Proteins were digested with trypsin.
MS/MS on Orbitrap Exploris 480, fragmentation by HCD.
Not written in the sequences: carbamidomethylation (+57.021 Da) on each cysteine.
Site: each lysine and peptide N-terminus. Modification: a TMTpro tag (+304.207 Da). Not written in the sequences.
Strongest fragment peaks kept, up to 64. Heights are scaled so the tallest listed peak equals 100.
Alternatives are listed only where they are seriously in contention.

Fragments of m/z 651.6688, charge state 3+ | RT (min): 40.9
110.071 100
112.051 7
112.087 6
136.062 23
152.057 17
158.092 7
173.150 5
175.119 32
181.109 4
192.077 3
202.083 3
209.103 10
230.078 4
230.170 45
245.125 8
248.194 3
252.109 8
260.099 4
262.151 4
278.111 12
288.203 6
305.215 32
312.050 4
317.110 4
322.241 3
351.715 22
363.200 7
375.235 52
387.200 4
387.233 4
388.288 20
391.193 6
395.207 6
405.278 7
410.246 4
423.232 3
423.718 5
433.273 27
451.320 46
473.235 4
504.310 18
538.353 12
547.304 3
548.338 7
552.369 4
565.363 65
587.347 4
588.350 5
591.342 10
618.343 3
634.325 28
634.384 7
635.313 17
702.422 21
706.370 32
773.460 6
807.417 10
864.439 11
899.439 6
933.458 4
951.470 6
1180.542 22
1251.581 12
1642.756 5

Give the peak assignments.
451.32: y(1), 565.36: y(2), 702.42: y(3), 351.72: y(3)++, 773.46: y(4), 387.23: y(4)++, 433.27: b(1), 504.31: b(2), 591.34: b(3), 706.37: b(4), 807.42: b(5), 864.44: b(6), 951.47: b(7), 1180.54: b(9), 1251.58: b(10), 548.34: y(2)-NH3, 933.46: b(7)-H2O, 405.28: a(1), 181.11: AH-CO internal, 202.08: SN internal, 209.10: AH internal, 230.08: ND internal, 252.11: HN internal, 317.11: SND internal, 110.07: Imm-H, 305.22: intact tag

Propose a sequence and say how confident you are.
1) QASDTGSNDAHNK (99%)

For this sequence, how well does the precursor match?
The m/z should be 651.6688 in theory, so the error is 0.0 ppm.

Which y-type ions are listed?
y1, y2, y3 and y4.